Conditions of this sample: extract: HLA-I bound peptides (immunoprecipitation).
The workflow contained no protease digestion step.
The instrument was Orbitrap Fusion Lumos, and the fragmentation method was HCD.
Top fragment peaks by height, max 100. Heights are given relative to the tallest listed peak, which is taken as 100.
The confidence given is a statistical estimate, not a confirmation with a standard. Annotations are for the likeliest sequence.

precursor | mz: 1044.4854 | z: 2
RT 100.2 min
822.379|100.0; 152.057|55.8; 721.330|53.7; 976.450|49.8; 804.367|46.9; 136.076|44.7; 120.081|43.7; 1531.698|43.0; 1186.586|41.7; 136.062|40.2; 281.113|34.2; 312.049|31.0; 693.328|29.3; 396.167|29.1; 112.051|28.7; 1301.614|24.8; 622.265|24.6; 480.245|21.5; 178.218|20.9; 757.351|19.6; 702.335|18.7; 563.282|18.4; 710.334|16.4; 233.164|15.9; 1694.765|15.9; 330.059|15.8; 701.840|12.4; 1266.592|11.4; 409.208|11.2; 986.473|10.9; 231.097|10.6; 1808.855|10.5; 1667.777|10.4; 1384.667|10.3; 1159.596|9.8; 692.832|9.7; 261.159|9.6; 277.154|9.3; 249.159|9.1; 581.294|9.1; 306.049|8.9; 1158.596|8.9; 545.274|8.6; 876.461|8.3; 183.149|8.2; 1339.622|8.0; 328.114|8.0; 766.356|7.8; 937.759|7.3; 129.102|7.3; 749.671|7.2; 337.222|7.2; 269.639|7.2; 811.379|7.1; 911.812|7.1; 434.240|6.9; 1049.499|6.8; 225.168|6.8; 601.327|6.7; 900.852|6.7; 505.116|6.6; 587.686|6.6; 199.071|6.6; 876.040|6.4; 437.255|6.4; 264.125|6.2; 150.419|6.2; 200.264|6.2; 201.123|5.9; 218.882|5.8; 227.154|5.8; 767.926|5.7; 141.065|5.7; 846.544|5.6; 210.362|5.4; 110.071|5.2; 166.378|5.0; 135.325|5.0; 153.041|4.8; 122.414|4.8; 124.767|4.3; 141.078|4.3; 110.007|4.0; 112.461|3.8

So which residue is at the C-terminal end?
Aspartate, i.e. D.

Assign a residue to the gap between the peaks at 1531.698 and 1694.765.
Difference 163.067, in line with tyrosine (Y) (residue mass 163.063).

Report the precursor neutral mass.
Mass (neutral) 2086.956 Da, computed as (m/z − 1.00728) × 2.

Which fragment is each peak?
y2 at 281.11, y11 at 1266.59, b3 at 396.17, b5 at 622.27, b6 at 721.33, b7 at 822.38, b9 at 976.45, b11 at 1186.59, b12 at 1301.61, b13++ at 701.84, b14 at 1531.70, b14++ at 766.36, b15 at 1694.77, b7-H2O at 804.37, b13-H2O++ at 692.83, b13-NH3++ at 693.33, b14-H2O++ at 757.35, a11 at 1158.60, int VT at 201.12, int TE at 231.10, int LF-CO at 233.16, int YL-CO at 249.16, int LF at 261.16, int YL at 277.15, int PGPID at 480.25, int PEVTPG at 581.29, imm(H) at 110.07, imm(F) at 120.08, imm(Y) at 136.08, b13++ 13C at 702.34, a11 13C at 1159.60

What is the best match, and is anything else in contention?
(pyro)-QFHPEVTPGPIDTEYLFD
ID confidence: 99%

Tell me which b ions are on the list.
b3, b5, b6, b7, b9, b11, b12, b13, b14 and b15.

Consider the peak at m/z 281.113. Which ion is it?
Ion: y2. m/z: 281.113. Corresponds to the last 2 residues (FD), charge 1+.

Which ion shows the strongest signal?
m/z 822.379 = b7; the first 7 residues (QFHPEVT), charge 1+.